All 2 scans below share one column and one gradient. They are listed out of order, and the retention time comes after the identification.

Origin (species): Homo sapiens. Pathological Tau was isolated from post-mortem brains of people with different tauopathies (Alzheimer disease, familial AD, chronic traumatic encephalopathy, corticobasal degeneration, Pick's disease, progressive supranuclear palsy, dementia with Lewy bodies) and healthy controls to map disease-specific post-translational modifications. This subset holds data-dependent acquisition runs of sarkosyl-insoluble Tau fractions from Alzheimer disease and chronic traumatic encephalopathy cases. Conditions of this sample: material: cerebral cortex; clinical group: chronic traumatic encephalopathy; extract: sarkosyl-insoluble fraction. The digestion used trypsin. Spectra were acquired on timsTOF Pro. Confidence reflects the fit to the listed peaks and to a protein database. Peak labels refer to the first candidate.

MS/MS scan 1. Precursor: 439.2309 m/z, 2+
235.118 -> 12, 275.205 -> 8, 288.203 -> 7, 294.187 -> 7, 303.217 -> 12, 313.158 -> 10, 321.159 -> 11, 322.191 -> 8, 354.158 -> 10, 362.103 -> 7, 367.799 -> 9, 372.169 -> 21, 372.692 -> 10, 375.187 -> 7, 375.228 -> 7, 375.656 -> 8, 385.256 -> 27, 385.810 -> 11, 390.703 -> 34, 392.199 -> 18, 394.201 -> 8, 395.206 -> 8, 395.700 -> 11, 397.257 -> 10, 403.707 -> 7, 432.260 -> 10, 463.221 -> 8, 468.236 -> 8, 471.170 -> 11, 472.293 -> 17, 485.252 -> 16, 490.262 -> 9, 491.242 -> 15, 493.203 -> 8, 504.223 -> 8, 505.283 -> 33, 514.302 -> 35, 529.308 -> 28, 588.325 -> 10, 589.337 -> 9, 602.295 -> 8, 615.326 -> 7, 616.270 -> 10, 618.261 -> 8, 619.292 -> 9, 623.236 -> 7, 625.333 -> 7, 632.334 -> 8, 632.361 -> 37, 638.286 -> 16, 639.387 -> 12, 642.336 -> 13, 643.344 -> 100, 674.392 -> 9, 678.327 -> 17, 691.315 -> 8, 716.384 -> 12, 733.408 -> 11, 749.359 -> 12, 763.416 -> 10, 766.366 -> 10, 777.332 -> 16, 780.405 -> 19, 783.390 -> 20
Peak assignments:
- y2+ +LR, 288.203
- y3+ +P, 385.256
- y4+ +E, 514.302
- y5+ +E, 643.344
- y6+ +H, 780.405
- y6++, 390.703
- b2+ +PH, 235.118
- b4+ +EE, 493.203
- y5-H2O+, 625.333
Sequence: PHEEPLR (98%)
tR = 2.9 min

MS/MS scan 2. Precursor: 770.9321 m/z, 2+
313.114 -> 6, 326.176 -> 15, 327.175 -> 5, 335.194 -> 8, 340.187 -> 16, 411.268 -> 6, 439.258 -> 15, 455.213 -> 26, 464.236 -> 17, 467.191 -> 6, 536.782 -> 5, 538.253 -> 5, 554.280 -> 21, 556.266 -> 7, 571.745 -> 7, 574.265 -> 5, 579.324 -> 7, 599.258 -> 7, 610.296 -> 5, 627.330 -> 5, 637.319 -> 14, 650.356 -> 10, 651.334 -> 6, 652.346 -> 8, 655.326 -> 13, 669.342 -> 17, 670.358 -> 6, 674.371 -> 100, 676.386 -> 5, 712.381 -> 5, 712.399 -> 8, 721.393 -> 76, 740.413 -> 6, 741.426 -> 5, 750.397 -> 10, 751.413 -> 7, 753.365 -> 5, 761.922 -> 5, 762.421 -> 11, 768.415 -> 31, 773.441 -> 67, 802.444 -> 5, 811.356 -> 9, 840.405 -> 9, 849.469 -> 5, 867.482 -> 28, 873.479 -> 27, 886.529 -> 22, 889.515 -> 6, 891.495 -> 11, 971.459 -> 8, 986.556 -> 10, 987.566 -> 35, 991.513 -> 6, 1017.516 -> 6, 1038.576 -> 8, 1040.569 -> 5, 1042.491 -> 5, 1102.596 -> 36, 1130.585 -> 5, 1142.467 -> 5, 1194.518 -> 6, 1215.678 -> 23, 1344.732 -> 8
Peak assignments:
- y3+ +STK, 335.194
- y4+ +E, 464.236
- y6+ +PL, 674.371
- y7+ +V, 773.441
- y8+ +I, 886.529
- y9+ +T, 987.566
- y10+ +D, 1102.596
- y11+ +L, 1215.678
- y12+ +E, 1344.732
- y13++ +P, 721.393
- b3+ +VPE, 326.176
- b4+ +L, 439.258
- b5+ +D, 554.280
- b6+ +T, 655.326
- b7+ +I, 768.415
- b8+ +V, 867.482
- y13-H2O++, 712.381
- b6-H2O+, 637.319
- b7-H2O+, 750.397
- b8-H2O+, 849.469
- p-H2O++, 761.922
- p-NH3++, 762.421
- int(PEL), 340.187
- int(PELD), 455.213
- int(PELDTI), 669.342
Sequence: VPELDTIVPLESTK (99%)
tR = 74.3 min